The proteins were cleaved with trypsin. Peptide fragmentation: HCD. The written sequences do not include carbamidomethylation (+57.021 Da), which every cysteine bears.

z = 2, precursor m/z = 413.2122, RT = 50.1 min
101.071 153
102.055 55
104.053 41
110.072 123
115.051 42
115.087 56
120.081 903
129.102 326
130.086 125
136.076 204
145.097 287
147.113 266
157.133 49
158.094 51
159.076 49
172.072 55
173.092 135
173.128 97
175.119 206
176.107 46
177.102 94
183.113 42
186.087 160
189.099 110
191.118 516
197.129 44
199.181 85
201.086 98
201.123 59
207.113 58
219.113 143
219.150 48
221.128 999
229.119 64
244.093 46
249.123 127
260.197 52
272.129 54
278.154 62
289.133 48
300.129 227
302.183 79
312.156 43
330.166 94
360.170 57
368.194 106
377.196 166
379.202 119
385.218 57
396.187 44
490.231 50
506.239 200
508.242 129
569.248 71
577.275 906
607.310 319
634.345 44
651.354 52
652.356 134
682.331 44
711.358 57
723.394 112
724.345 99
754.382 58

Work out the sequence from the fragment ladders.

The precursor, m/z 413.2122 with charge state 2+, has neutral mass 824.410 Da.

With water plus a proton (19.018) as the starting point, the y ladder from the C-terminus reads:
y1 147.113: +128.095 = K
y2 278.154: +131.041 = M
y3 379.202: +101.048 = T
y4 508.242: +129.040 = E
y5 607.310: +99.068 = V
y6 754.382: +147.072 = F
Taking the last y ion from MH+ leaves 71.04 = A

Matched to AFVETMK, 824.410 Da calc.

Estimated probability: 99%
Ions assigned:
imm. E: 102.055
imm. M: 104.053
imm. F: 120.081
y1-H2O: 129.102
y1-NH3: 130.086
y1: 147.113
a2: 191.118
b2: 219.113
y2: 278.154
int(VET-H2O): 312.156
int(VET): 330.166
y3: 379.202
y4-H2O: 490.231
y4: 508.242
y5: 607.310
y6: 754.382